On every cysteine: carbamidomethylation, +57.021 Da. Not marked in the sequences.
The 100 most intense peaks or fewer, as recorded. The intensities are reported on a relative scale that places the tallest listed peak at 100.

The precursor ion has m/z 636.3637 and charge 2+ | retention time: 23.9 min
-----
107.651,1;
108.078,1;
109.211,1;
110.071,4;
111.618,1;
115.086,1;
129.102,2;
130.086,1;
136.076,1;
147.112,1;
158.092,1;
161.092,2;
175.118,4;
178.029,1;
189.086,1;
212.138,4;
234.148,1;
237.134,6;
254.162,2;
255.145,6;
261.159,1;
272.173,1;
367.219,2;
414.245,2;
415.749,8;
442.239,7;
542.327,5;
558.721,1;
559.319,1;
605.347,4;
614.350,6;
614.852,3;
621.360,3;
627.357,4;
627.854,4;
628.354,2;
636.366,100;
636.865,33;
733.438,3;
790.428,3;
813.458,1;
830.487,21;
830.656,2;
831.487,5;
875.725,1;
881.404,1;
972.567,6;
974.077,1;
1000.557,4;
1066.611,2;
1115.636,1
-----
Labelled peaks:
158.092: y1-NH3
161.092: a2
175.118: y1
189.086: b2
254.162: y2-H2O
255.145: y2-NH3
272.173: y2
367.219: y7++
414.245: a4
415.749: y8++
442.239: b4
542.327: y10++
559.319: PPPGPL internal
627.357: precursor-H2O++
627.854: precursor-H2O++ isotope
628.354: precursor-H2O++ 2nd isotope
636.366: precursor++
636.865: precursor++ isotope
733.438: y7
790.428: b8
813.458: y8-NH3
830.487: y8
831.487: y8 isotope
972.567: a10
1000.557: b10
1066.611: y10-NH3
ID: TSPRPPPGPLPR
Confidence: secure
Other possibilities: none
PTMs: none
Chemical formula: C57H94N18O15
Precursor mass error: -1.4 ppm
Matched intensity: 82%
Precursor neutral mass: 1270.713 Da

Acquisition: Note that fragmentation was by HCD. Origin: chemical peptide synthesis.